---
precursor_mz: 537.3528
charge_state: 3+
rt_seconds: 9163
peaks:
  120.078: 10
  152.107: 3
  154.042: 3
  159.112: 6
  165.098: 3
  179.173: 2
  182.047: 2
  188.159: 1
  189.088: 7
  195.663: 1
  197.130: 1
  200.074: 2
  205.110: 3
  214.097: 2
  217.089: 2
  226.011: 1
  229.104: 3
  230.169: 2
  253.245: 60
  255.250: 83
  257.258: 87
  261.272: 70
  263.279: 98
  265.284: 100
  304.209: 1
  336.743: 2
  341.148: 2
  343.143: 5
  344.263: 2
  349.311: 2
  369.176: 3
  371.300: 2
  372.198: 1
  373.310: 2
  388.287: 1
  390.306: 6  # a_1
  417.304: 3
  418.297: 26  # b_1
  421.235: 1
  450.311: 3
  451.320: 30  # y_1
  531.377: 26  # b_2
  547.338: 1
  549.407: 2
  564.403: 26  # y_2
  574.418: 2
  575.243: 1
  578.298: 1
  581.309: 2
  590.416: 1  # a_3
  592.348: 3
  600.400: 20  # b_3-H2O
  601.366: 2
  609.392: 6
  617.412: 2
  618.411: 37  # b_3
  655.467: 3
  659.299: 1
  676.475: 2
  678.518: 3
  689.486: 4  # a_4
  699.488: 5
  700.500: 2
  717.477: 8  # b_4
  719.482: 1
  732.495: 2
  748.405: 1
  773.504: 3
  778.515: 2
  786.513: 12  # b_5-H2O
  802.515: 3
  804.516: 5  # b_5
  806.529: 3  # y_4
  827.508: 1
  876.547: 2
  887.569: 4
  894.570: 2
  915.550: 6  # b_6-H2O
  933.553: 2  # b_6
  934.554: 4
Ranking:
1. (+304.21)-ILSVSELLK(+304.21) (prob. 99%)
Modifications: a TMTpro tag on the N-terminus and a TMTpro tag on K9
Precursor mass error: +3.4 ppm
Cleavages seen: 8 of 8

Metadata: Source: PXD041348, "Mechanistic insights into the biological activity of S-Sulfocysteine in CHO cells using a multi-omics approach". Source organism: Cricetulus griseus. The sample: run type: fraction series; strain: CHO-K1 GS; material: cells; extract: tryptic peptides, high pH reversed-phase fraction; fraction: fraction 4. Protease used: trypsin. MS/MS acquired on timsTOF Pro.